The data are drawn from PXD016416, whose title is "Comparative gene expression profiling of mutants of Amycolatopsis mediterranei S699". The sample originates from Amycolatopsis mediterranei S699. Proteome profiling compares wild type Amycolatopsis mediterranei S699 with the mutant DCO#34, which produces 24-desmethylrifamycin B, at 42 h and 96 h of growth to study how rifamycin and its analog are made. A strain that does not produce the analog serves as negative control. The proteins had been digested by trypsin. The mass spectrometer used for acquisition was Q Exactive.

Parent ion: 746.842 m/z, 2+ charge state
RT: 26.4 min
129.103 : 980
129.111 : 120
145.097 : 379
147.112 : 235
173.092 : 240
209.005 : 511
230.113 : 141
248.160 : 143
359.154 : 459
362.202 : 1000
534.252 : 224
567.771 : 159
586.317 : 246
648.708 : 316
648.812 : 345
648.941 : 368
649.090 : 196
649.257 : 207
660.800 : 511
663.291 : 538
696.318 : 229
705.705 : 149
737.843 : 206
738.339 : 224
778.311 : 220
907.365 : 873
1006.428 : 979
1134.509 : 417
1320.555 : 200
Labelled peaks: 147.112 -> y_1; 248.160 -> y_2; 362.202 -> y_4; 534.252 -> y_6; 663.291 -> y_7; 778.311 -> y_8; 907.365 -> y_9; 1006.428 -> y_10; 1134.509 -> y_11; 567.771 -> y_11++; 660.800 -> y_13++; 696.318 -> y_14++; 173.092 -> b_2; 230.113 -> b_3; 359.154 -> b_4; 586.317 -> b_6; 129.103 -> y_1-H2O; 145.097 -> a_2; 737.843 -> precursor-H2O++; 738.339 -> precursor-NH3++
ID: TAGEKVEDEGDGGTK (secure, 99%)
Formula: C59H97N17O28
Bonds covered: 12 of 14
Source protein: Electron transfer flavoprotein subunit beta (RAM_08400, A0A9R0U750)
Protein positions: 236-250
Taxon: Amycolatopsis mediterranei
Observed mass: 1491.669 Da